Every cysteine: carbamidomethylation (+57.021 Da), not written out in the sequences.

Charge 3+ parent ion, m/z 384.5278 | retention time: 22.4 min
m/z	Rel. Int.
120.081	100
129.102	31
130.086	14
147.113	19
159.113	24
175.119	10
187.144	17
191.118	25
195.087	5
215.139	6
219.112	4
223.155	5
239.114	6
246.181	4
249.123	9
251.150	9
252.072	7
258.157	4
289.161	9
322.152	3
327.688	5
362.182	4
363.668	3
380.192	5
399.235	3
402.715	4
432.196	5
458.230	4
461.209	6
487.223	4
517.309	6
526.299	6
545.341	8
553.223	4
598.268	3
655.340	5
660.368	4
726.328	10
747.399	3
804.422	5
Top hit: AFEGSDGNKVK
Estimated confidence: 0.99
Modified residues: none | Elemental formula: C49H78N14O18 | Calculated mass: 1150.5619 Da | Cleavages seen: 7 of 10 | Neutral mass: 1150.562 Da | Stretches of unproven order: A1-F2, G7-K9
Peaks accounted for: 147.113 y1+ | 246.181 y2+ | 545.341 y5+ | 660.368 y6+ | 747.399 y7+ | 804.422 y8+ | 402.715 y8++ | 219.112 b2+ | 129.102 y1-H2O+ | 130.086 y1-NH3+ | 458.230 y9-H2O++ | 191.118 a2+ | 399.235 int(GNKV) | 120.081 imm(F)

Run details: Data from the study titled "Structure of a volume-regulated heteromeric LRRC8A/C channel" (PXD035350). The study covers Homo sapiens and Mus musculus. Affinity-purified complexes digested with iST kit, heavy peptides spiked in; nanoUPLC C18 column, 60 min gradient, Orbitrap Exploris 480 in PRM mode and DDA. The protease used was trypsin. The instrument used was Orbitrap Exploris 480.